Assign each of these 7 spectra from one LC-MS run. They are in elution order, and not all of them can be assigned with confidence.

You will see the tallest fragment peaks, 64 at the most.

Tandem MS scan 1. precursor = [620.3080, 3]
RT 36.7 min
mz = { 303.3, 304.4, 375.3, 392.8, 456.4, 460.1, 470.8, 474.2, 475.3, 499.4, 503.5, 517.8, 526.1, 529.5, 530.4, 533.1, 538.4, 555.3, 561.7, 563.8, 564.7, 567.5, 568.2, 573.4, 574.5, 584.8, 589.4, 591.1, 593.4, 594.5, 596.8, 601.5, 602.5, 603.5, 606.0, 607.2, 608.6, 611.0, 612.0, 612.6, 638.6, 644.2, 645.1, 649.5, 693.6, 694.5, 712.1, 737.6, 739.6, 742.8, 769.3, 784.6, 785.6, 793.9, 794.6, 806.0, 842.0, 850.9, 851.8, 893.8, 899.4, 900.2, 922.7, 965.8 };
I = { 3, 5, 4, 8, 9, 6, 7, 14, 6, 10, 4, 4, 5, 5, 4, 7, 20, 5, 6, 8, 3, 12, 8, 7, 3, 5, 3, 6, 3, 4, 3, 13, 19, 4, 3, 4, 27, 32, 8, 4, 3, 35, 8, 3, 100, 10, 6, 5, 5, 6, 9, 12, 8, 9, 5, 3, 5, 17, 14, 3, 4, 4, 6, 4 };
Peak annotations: y7 (784.6) | y8^2+ +R (470.8) | y9^2+ +G (499.4) | y10^2+ +E (563.8) | y11^2+ +C[Carbamidomethyl] (644.2) | y12^2+ +V (693.6) | y14^2+ +TV (793.9) | y15^2+ +D (850.9) | b4 (375.3) | b5 +V (474.2) | b6 +V (573.4) | b10^2+ (538.4) | b5-18 (456.4) | b5 isotope (475.3) | b6 isotope (574.5)
Sequences that fit:
  ASDTVVC[Carbamidomethyl]EGRPQVLN[Deamidated]GR: fairly confident, 90%
Organism: Mus musculus

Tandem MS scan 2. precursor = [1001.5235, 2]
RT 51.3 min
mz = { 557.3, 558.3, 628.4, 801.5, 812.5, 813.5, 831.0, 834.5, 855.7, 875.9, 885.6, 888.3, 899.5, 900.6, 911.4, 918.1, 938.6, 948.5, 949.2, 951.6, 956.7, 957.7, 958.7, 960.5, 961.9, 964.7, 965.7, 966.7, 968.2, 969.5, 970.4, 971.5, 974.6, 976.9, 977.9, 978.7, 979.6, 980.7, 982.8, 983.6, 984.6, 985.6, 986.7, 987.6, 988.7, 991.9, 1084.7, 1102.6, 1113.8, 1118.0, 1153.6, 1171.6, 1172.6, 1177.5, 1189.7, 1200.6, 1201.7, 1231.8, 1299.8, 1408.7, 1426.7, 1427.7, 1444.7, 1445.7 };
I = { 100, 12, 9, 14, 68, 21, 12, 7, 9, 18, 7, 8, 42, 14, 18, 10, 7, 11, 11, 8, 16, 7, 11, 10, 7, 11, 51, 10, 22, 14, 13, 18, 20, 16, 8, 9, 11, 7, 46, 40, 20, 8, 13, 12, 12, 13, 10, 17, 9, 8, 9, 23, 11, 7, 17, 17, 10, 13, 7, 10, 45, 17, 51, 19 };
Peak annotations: y5 (557.3) | y6 +A (628.4) | y8 +PS (812.5) | y9 +S (899.5) | y11 +LT (1113.8) | y12 +S (1200.6) | y13 +V (1299.8) | b7 (801.5) | b10 +SLT (1102.6) | b11 +S (1189.7) | b14 +PSA (1444.7) | b10-18 (1084.7) | b11-18 (1171.6) | b14-18 (1426.7) | precursor-18^2+ (991.9) | y5 isotope (558.3) | y8 isotope (813.5) | y9 isotope (900.6) | y12 isotope (1201.7) | b14 isotope (1445.7)
Sequences that fit:
  LAIQEM[Oxidation]VSLTSPSAPPTSR at M+1: fairly confident, 90%

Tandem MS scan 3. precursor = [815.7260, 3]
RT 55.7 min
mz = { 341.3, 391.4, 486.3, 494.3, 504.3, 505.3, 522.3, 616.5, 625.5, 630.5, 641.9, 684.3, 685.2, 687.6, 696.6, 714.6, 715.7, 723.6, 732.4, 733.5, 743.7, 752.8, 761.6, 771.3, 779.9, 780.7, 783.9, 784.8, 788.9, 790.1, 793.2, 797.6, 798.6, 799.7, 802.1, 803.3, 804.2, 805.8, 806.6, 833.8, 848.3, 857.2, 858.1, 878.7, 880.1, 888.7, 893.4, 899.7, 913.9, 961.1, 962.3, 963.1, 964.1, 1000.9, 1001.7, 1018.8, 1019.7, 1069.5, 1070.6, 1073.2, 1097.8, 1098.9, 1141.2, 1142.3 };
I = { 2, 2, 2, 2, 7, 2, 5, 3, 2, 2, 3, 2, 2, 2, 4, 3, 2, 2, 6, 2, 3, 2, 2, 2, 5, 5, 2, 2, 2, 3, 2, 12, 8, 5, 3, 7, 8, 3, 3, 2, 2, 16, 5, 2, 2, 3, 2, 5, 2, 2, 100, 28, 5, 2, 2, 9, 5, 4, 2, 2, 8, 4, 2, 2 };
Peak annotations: y13^2+ (779.9) | y15^2+ +PG (857.2) | y17^2+ +PL (962.3) | y18^2+ +L (1018.8) | y20^2+ +GT (1097.8) | b5 (522.3) | b5-18 (504.3)
Sequences that fit:
  YSGTLPLPGIHQSEDALC[Carbamidomethyl]TC[Carbamidomethyl]PK at M+1: fairly confident, 95%
Organism: Mus musculus

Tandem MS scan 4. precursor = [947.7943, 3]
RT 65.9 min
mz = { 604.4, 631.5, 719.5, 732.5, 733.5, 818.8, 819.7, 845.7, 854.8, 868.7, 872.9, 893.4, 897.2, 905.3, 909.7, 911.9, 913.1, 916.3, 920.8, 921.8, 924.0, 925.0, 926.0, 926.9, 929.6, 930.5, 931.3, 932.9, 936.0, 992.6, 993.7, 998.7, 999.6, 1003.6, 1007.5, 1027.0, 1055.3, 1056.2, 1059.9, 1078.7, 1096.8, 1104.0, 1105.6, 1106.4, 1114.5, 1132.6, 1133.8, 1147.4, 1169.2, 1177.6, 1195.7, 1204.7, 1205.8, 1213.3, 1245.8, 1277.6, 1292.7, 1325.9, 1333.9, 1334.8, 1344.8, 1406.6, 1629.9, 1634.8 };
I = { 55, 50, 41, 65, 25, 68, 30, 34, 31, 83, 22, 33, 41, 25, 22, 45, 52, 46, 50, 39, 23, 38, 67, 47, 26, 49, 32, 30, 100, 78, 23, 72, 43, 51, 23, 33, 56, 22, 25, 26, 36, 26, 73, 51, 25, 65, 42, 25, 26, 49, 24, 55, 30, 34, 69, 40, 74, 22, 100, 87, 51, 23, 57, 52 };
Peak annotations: y5 (631.5) | y6 +T (732.5) | y7 +L (845.7) | y8 +M[Oxidation] (992.6) | y15^2+ (872.9) | y20^2+ (1169.2) | b16^2+ (868.7) | b17^2+ +I (925.0) | b18^2+ +M[Oxidation] (998.7) | b19^2+ +L (1055.3) | b22^2+ +TTN (1213.3) | b24^2+ +QI (1333.9) | y21-18^2+ (1195.7) | y9 or b20^2+ (1105.6) | y10 or y21^2+ (1204.7) | y6 isotope (733.5) | y8 isotope (993.7)
Sequences that fit:
  VGYLAASQC[Carbamidomethyl]FHEGTDVIM[Oxidation]LTTNQIR at M+1: leaning, 70%
  VGYLAASQ[Deamidated]C[Carbamidomethyl]FHEGTDVIM[Oxidation]LTTNQIR: doubtful, 5%
  VGYLAASQC[Carbamidomethyl]FHEGTDVIM[Oxidation]LTTN[Deamidated]QIR: doubtful, 5%
Organism: Mus musculus

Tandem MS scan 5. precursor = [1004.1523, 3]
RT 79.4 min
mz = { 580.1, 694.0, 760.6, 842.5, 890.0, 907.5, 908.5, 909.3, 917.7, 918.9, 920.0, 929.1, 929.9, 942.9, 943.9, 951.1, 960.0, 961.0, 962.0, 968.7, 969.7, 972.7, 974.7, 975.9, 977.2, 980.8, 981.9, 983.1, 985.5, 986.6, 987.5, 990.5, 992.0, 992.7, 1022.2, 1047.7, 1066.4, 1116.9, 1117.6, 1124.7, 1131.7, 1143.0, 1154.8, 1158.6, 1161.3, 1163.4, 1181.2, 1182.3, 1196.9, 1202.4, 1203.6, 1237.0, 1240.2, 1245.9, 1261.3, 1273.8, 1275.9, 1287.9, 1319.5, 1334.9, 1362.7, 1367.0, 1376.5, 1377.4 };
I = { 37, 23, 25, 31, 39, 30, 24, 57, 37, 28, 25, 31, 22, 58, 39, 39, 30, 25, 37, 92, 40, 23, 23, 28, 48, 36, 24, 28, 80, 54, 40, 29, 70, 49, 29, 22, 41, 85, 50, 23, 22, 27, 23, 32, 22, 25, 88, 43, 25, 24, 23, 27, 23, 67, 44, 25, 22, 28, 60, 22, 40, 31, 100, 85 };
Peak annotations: y10 (1158.6) | y11 +D (1273.8) | y12^2+ +I (694.0) | y16^2+ (907.5) | y17^2+ +A (942.9) | y19^2+ +MD (1066.4) | y20^2+ +T (1116.9) | y21^2+ +E (1181.2) | y22^2+ +E (1245.9) | y23^2+ +F (1319.5) | y24^2+ +D (1376.5) | b17^2+ (990.5) | b22^2+ (1275.9) | y8 or b24^3+ (917.7)
Sequences that fit:
  EKDFEETMDALQADIDQLEAEKAELK at M+1: confident, 98%
Organism: Mus musculus

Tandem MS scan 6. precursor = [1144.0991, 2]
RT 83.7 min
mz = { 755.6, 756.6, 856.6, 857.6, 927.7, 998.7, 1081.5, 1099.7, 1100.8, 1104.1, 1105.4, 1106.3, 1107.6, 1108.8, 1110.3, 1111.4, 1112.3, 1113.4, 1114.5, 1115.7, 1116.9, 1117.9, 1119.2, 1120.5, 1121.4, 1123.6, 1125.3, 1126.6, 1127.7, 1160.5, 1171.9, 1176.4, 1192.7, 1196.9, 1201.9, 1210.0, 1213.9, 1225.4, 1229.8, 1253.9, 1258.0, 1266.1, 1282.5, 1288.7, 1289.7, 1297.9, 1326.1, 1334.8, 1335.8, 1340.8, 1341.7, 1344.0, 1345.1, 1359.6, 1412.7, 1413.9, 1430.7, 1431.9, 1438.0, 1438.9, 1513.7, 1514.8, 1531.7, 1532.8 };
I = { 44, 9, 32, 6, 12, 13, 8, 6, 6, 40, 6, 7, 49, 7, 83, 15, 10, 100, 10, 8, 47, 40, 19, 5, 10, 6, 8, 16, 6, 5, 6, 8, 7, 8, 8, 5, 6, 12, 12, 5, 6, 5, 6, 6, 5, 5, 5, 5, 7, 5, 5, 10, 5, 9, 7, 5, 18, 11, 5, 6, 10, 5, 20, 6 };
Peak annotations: y6 (755.6) | y7 +T (856.6) | y8 +A (927.7) | y9 +A (998.7) | y10 +Q (1126.6) | y12 +TL (1340.8) | b11 (1288.7) | b12 +A (1359.6) | b13 +A (1430.7) | b14 +T (1531.7) | b12-18 (1341.7) | b13-18 (1412.7) | b14-18 (1513.7) | y6 isotope (756.6) | y7 isotope (857.6) | y10 isotope (1127.7) | b11 isotope (1289.7) | b13 isotope (1431.9) | b14 isotope (1532.8)
Sequences that fit:
  GLTWLMEDTLQAATPLQIER at M+1: fairly confident, 90%
Organism: Mus musculus

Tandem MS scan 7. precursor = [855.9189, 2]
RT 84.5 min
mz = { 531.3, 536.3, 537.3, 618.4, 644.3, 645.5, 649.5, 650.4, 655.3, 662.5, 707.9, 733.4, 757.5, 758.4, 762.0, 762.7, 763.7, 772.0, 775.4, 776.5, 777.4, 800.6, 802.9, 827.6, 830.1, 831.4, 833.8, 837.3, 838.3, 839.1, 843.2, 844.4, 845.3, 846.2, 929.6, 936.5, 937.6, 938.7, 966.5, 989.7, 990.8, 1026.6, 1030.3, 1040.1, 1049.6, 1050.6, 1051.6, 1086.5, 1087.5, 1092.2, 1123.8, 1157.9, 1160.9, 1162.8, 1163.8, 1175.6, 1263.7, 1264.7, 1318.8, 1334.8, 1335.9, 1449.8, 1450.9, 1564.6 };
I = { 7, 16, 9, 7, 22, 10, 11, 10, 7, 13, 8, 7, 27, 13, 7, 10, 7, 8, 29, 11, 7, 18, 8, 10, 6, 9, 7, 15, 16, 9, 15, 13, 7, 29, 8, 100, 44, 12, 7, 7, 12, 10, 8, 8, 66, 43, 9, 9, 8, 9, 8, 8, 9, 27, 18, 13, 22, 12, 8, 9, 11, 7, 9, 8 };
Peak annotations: y4 (536.3) | y5 +L (649.5) | y8 +SSL (936.5) | y9 +L (1049.6) | y10 +L (1162.8) | y11 +T (1263.7) | y12 +A (1334.8) | y13 +D (1449.8) | b7 (775.4) | b11 (1175.6) | b14 +EEM (1564.6) | b5-18 (531.3) | b6-18 (644.3) | b7-18 (757.5) | b6-18 isotope (645.5) | b7-18 isotope (758.4) | b7 isotope (776.5) | y8 isotope (937.6) | y9 isotope (1050.6) | y10 isotope (1163.8) | y11 isotope (1264.7)
Sequences that fit:
  C[Propionamide]SDATLLSSLLEEMK: leaning, 70%

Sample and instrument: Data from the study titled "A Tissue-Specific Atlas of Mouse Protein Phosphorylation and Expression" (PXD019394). Sample species: Mus musculus. The sample: run type: fraction series; material: brain; extract: whole proteome, in-gel tryptic digest; fraction: 4. Proteolysis was carried out with trypsin. Setup: LTQ Orbitrap, CID. Fragments were measured at unit resolution, so match them within 0.5 m/z.